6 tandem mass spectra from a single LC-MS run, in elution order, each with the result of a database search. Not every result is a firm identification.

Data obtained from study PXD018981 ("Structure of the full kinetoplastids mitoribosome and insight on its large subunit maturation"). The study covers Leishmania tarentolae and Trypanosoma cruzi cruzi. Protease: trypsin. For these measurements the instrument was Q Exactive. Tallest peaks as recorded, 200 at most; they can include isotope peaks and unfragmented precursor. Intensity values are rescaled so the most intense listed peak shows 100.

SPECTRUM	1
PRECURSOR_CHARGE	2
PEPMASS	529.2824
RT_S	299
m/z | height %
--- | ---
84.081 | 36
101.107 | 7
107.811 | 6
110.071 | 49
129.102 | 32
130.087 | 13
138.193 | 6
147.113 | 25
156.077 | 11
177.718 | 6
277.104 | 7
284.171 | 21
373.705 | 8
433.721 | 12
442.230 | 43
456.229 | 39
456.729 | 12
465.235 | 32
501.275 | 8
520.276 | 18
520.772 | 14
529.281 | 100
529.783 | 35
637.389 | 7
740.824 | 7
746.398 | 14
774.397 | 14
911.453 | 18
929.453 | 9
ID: KTRDC(cam)IHK
Confidence: 70%
Alternatives: -
Labelled peaks: y1 147.113, y2 284.171, y7 929.453, y7²⁺ 465.235, b4 501.275, b6 774.397, b7 911.453, b7²⁺ 456.229, y1-H2O 129.102, y1-NH3 130.087, a1 101.107, a6 746.398, prec-H2O²⁺ 520.276, prec²⁺ 529.281, immonium K-NH3 84.081, immonium H 110.071, b7²⁺ isotope 456.729, prec²⁺ isotope 529.783

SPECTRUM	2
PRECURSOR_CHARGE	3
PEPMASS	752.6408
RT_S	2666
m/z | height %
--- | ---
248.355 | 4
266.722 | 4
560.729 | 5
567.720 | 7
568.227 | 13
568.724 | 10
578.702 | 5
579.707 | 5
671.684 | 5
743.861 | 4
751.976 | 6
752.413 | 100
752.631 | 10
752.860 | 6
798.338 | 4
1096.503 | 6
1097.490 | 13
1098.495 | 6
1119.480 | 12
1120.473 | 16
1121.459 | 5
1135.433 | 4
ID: unknown

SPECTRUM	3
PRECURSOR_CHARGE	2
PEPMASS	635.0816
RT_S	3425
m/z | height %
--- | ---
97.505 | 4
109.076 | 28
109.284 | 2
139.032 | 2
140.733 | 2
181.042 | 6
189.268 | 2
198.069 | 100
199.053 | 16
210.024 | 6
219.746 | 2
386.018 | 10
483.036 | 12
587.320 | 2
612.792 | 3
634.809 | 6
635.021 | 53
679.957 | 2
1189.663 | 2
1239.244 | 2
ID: unassigned

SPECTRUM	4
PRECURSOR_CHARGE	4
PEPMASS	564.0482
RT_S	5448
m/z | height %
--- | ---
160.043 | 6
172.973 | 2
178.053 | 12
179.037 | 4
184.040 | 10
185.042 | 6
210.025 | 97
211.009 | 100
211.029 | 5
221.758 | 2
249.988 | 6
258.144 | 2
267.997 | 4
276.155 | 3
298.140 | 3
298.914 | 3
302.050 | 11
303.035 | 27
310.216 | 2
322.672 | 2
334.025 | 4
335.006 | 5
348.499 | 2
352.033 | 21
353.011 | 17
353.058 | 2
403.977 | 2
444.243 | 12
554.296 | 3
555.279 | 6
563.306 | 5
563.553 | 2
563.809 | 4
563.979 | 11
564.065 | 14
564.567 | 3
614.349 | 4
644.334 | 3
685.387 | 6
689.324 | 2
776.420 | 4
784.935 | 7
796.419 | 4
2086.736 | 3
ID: unassigned

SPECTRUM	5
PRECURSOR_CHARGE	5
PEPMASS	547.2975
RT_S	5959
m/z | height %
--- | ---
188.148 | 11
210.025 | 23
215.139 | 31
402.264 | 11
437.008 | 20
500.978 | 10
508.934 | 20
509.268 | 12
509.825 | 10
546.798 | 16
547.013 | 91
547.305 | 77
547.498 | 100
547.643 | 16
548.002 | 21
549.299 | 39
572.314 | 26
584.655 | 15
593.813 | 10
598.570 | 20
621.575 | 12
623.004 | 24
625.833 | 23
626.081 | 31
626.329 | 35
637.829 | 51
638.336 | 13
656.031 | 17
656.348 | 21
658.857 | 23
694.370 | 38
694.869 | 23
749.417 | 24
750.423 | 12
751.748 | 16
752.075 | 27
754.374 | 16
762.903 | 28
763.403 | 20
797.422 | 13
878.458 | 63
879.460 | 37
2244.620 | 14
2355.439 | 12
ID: TLQHSSLVDKVHLMSERPSVEALR
Confidence: 90%
Alternatives: -
Precursor error: +2.6 ppm
Backbone bonds with an ion: 10 of 23
Labelled peaks: y10²⁺ 572.314, y11²⁺ 637.829, y12²⁺ 694.370, y13²⁺ 762.903, y13³⁺ 508.934, y15³⁺ 584.655, y16³⁺ 623.004, y17³⁺ 656.031, y20³⁺ 751.748, y21³⁺ 797.422, b2 215.139, y13-NH3²⁺ 754.374, y13³⁺ isotope 509.268, y11²⁺ isotope 638.336, y12²⁺ isotope 694.869, y13²⁺ isotope 763.403

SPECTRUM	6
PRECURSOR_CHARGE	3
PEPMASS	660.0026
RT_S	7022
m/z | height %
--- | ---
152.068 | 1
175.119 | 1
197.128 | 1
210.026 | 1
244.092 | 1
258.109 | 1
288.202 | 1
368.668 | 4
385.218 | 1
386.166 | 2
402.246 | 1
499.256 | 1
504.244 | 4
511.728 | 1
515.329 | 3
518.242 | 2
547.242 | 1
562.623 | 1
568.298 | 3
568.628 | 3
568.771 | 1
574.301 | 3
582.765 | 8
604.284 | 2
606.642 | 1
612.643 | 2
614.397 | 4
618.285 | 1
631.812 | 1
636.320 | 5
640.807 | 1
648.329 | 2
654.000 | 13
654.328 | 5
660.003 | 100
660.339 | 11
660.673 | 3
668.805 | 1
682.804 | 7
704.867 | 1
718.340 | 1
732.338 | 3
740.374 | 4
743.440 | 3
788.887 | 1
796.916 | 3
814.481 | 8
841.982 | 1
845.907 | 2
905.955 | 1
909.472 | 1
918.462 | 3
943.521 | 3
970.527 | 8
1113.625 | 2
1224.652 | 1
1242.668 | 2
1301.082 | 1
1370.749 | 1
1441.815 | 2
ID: unidentified